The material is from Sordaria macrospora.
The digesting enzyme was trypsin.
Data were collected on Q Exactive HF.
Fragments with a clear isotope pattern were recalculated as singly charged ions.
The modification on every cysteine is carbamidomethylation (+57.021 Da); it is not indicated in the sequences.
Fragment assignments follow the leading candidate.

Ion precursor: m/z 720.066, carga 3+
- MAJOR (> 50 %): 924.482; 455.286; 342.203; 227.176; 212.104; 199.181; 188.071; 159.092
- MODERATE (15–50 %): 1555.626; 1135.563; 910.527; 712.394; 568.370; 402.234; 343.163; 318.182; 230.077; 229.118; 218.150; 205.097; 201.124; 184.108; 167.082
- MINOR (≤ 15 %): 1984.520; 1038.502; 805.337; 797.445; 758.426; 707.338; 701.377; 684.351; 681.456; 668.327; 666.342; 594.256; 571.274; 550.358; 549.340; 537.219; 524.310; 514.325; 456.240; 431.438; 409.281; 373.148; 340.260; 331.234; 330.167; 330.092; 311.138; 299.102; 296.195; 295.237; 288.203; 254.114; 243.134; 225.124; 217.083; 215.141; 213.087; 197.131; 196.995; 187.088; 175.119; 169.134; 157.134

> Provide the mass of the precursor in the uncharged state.
Result 2157.176 Da; calc: (m/z − 1.00728) × 3.

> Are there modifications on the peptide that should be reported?
The answer is no.

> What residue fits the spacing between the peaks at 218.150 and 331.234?
Observed 113.084, residue mass 113.084, matched to leucine or isoleucine (L/I).

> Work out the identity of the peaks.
{"218.150": "y2", "331.234": "y3", "549.340": "y5", "924.482": "y8", "227.176": "b2", "340.260": "b3", "455.286": "b4", "568.370": "b5", "681.456": "b6", "910.527": "b8", "201.124": "y2-NH3", "550.358": "b5-H2O", "199.181": "a2", "342.203": "int(ILD)", "343.163": "int(LND)", "594.256": "int(PDYFA)", "707.338": "int(PDYFAI)"}

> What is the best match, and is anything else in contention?
1) LILDLLNDIPNPDYFAIAK (99%)

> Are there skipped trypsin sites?
Zero missed sites.

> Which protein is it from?
26S proteasome regulatory subunit RPN2 (SMACR_08623, A0A8S8ZDR2), residues 284 to 302.

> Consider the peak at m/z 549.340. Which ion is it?
The peak at m/z 549.340 comes from y5, that is, the last 5 residues (FAIAK), charge 1+.